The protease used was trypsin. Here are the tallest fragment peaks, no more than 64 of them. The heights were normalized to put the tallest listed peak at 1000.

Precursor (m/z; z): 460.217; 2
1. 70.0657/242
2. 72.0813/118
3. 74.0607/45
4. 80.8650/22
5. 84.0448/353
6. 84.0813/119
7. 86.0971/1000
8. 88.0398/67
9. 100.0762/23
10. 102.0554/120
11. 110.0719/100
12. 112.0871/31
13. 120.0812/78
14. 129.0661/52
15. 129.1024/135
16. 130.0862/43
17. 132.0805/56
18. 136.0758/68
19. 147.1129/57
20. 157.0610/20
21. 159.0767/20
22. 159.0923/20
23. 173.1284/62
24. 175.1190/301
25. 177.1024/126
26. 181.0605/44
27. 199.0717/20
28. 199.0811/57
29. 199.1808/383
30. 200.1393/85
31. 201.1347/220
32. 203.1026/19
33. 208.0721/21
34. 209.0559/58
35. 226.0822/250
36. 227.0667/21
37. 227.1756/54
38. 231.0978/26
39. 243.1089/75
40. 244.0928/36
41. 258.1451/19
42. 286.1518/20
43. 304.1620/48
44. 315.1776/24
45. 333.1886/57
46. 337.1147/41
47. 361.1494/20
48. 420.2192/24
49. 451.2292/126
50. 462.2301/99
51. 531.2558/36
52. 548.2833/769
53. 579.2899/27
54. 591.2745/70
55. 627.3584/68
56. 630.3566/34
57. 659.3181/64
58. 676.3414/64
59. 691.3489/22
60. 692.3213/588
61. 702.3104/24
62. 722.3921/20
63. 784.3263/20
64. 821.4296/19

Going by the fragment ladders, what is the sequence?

Neutral precursor mass: 918.419 Da, from m/z 460.217 at charge 2+.

y series from the C-terminal end, starting value H2O + H+ (19.018):
y1 175.1190: +156.1012 = R
y2 304.1620: +129.0430 = E
y3 451.2292: +147.0672 = F
y4 548.2833: +97.0541 = P
y5 676.3414: +128.0581 = Q
Gap from the last y ion to MH+: 243.09 = a gap that may be D + Q, or E + N, or G + W (this step gives no order)

Partial sequence: <gap 243.09>QPFER.

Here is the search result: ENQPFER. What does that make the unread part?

243.09 Da is EN, whose residues add up to 243.086.
Calculated mass 918.420 Da; observed 918.419 Da.

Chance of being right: 0.99
Annotated peaks: 70.0657 Imm-P | 84.0448 Imm-E-H2O | 102.0554 a(1) | 112.0871 Imm-R-NH3 | 120.0812 Imm-F | 175.1190 y(1) | 226.0822 b(2)-H2O | 227.0667 b(2)-NH3 | 244.0928 b(2) | 286.1518 y(2)-H2O | 304.1620 y(2) | 451.2292 y(3) | 531.2558 y(4)-NH3 | 548.2833 y(4) | 659.3181 y(5)-NH3 | 676.3414 y(5)
Further peaks fit a co-eluting peptide: LITEEASR [z=2] - 227.1756 b(2) | 333.1886 y(3) | 462.2301 y(4) | 591.2745 y(5) | 692.3213 y(6)